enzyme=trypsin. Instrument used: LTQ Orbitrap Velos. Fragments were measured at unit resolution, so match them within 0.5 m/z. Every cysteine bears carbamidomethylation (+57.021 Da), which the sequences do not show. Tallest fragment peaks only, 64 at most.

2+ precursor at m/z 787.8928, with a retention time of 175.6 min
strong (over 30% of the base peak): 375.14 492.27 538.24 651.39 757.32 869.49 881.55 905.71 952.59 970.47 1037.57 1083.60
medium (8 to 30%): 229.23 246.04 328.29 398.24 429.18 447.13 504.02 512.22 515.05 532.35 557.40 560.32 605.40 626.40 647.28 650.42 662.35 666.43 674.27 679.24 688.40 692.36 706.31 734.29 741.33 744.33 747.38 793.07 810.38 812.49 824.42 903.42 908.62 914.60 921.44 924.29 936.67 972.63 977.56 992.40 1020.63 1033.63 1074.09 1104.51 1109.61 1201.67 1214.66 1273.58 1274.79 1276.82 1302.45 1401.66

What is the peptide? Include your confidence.
1. AFAAMITSMLYEAR | very strong, 99%

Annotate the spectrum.
375.14: y3; 492.27: b5; 538.24: y4; 605.40: b6; 651.39: y5; 688.40: b7-H2O; 706.31: b7; 869.49: y7; 970.47: y8; 1037.57: b10; 1083.60: y9; 1214.66: y10